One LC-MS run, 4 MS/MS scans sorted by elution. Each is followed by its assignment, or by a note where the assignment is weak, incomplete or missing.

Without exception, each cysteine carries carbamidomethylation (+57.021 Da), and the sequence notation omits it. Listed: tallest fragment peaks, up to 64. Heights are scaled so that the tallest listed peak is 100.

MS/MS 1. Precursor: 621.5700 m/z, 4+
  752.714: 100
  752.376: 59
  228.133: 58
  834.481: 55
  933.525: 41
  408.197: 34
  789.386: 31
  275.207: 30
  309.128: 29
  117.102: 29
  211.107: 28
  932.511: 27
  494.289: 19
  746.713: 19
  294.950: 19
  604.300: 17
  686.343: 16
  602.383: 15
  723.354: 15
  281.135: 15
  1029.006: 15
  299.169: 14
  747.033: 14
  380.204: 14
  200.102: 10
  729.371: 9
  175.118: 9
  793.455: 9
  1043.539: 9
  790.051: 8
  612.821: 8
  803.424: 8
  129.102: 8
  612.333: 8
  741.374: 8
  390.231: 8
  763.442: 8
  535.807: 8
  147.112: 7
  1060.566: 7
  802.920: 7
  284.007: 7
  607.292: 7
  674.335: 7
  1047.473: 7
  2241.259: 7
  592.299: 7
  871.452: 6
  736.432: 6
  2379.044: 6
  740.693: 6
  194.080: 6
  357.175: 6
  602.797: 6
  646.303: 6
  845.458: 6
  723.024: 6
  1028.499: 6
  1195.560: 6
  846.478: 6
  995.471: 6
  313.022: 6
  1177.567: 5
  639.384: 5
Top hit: VQAQENAHGLSSSLQSNELVDKK with an M+1 precursor
Probability correct: 90%
Explained peaks:
| m/z | ion |
|---|---|
| 752.714 | y21^3+ isotope |
| 752.376 | y21^3+ |
| 228.133 | b2 |
| 275.207 | y2 |
| 211.107 | b2-NH3 |
| 932.511 | y8 |
| 602.383 | y5 |
| 1029.006 | y19^2+ isotope |
| 299.169 | b3 |
| 1043.539 | y9-NH3 |
| 803.424 | y15^2+ isotope |
| 129.102 | y1-H2O |
| 390.231 | y3 |
| 147.112 | y1 |
| 1060.566 | y9 |
| 802.920 | y15^2+ |
| 871.452 | y16^2+ |
| 357.175 | int. NEL |
| 646.303 | b13-H2O^2+ |
| 845.458 | y7 |
| 1028.499 | y19^2+ |

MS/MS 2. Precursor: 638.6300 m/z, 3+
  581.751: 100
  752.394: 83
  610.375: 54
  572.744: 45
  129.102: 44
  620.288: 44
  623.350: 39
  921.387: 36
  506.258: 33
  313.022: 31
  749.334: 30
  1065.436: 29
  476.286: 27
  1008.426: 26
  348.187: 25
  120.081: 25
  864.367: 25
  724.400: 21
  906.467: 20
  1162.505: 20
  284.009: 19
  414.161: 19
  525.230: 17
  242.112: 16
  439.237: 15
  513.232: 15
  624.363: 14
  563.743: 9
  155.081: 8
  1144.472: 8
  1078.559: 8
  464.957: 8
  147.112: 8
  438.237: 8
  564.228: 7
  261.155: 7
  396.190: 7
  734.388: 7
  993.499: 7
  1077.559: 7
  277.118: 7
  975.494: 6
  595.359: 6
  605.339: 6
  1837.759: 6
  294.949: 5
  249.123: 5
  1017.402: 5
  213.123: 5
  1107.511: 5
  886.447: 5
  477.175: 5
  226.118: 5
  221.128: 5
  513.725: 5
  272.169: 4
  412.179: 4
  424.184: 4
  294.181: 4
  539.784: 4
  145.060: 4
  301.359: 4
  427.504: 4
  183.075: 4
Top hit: KVTFFEPGSGDENGTSNK
Probability correct: 99%
Explained peaks:
| m/z | ion |
|---|---|
| 581.751 | y12^2+ |
| 752.394 | b6 |
| 572.744 | y12-H2O^2+ |
| 129.102 | y1-H2O |
| 620.288 | y6 |
| 623.350 | b5 |
| 921.387 | y9 |
| 506.258 | y5 |
| 749.334 | y7 |
| 1065.436 | y11 |
| 476.286 | b4 |
| 1008.426 | y10 |
| 348.187 | y3 |
| 120.081 | immonium F |
| 864.367 | y8 |
| 724.400 | a6 |
| 906.467 | b8 |
| 1162.505 | y12 |
| 414.161 | int. PGSGD |
| 525.230 | int. TFFE |
| 242.112 | int. PGS |
| 155.081 | int. PG |
| 1144.472 | y12-H2O |
| 147.112 | y1 |
| 261.155 | y2 |
| 396.190 | int. TFF |
| 734.388 | b6-H2O |
| 993.499 | b9 |
| 277.118 | int. FE |
| 975.494 | b9-H2O |
| 595.359 | a5 |
| 605.339 | b5-H2O |
| 249.123 | int. TF |
| 221.128 | int. TF-CO |
| 424.184 | int. FFE |
| 145.060 | int. GS |

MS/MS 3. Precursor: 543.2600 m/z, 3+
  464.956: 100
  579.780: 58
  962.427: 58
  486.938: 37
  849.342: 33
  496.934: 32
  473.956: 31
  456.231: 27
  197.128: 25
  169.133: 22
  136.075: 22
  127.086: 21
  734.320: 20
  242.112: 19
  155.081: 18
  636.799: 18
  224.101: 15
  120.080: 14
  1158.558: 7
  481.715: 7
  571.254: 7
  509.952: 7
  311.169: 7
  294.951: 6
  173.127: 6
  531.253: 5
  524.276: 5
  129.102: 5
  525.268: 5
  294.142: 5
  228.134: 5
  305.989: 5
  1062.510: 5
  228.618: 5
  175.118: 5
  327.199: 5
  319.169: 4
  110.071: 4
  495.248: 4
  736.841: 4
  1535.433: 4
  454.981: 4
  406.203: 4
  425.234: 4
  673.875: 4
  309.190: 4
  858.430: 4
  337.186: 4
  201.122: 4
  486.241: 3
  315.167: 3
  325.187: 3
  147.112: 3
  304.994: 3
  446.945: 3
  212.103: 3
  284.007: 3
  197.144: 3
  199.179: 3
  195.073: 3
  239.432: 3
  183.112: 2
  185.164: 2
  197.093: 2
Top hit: GPSLN[Deamidated]PVLDYDHGSR
Probability correct: 80%
Lower-ranked matches: GPSLNPVLDYDHGSR with an M+1 precursor (15%)
Explained peaks for the first candidate:
| m/z | ion |
|---|---|
| 579.780 | y10^2+ |
| 962.427 | y8 |
| 849.342 | y7 |
| 456.231 | y4 |
| 197.128 | int. PV |
| 169.133 | int. PV-CO |
| 136.075 | immonium Y |
| 127.086 | a2 |
| 734.320 | y6 |
| 242.112 | b3 |
| 155.081 | b2 |
| 224.101 | b3-H2O |
| 1158.558 | y10 |
| 481.715 | y8^2+ |
| 571.254 | y5 |
| 173.127 | int. SL-CO |
| 531.253 | y9^2+ |
| 228.618 | y4^2+ |
| 175.118 | y1 |
| 319.169 | y3 |
| 110.071 | immonium H |
| 425.234 | int. LN[Deamidated]PV |
| 337.186 | b4-H2O |
| 201.122 | int. SL |
| 183.112 | int. SL-H2O |

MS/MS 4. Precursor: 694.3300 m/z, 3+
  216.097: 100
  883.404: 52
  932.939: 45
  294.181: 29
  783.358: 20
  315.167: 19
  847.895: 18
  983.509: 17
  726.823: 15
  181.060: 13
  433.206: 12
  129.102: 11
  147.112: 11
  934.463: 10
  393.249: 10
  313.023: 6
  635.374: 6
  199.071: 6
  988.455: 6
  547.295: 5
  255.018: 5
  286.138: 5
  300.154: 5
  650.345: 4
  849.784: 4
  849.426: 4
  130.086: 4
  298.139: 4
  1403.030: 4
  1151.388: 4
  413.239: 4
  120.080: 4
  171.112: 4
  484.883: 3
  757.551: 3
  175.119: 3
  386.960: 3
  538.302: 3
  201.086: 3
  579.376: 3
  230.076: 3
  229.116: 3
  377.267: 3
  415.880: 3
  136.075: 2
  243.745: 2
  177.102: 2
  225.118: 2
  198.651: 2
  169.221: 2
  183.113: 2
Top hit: SQVAELNDDDKDDEIVFK with an M+1 precursor
Probability correct: 90%
Explained peaks:
| m/z | ion |
|---|---|
| 216.097 | b2 |
| 883.404 | y15^2+ |
| 932.939 | y16^2+ |
| 294.181 | y2 |
| 783.358 | y13^2+ |
| 315.167 | b3 |
| 847.895 | y14^2+ |
| 726.823 | y12^2+ |
| 129.102 | y1-H2O |
| 147.112 | y1 |
| 393.249 | y3 |
| 635.374 | y5 |
| 199.071 | b2-NH3 |
| 988.455 | y17-NH3^2+ |
| 300.154 | int. VAE |
| 130.086 | y1-NH3 |
| 298.139 | b3-NH3 |
| 413.239 | int. VAEL |
| 120.080 | immonium F |
| 171.112 | int. VA |
| 201.086 | int. AE |
| 230.076 | int. ND |

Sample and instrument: The sample was sourced from Homo sapiens. Protease used: trypsin. Ion dissociation was performed by HCD.